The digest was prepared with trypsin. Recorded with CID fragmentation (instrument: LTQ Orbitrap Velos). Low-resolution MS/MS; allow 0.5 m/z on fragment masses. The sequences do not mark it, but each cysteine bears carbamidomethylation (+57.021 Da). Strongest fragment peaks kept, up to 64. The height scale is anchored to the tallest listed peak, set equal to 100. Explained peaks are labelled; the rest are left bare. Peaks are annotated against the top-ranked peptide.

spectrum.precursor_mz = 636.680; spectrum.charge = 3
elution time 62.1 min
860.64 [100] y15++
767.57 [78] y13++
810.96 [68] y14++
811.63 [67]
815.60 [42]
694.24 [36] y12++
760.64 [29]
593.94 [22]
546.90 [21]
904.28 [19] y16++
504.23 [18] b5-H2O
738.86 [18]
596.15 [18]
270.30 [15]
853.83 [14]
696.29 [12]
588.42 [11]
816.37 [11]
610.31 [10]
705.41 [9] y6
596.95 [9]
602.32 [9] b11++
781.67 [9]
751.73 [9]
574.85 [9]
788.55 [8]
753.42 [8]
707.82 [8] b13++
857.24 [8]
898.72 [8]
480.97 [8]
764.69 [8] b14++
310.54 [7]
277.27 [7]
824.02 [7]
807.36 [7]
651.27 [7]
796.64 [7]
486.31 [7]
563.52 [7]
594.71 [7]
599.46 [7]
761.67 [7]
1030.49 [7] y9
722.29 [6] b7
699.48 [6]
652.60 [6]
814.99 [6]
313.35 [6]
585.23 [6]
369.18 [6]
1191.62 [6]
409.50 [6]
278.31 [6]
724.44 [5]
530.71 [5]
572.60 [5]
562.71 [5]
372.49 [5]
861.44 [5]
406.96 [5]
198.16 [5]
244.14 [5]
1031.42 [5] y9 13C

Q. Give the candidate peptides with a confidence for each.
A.
1. TSVSFLSRPDLPNLAYK (confidence 99%)

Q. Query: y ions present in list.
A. y6, y9, y12, y13, y14, y15 and y16.

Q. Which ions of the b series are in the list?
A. b7, b11, b13 and b14.

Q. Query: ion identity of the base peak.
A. mz=860.64; ion=y15++; description=the last 15 residues (VSFLSRPDLPNLAYK), charge 2+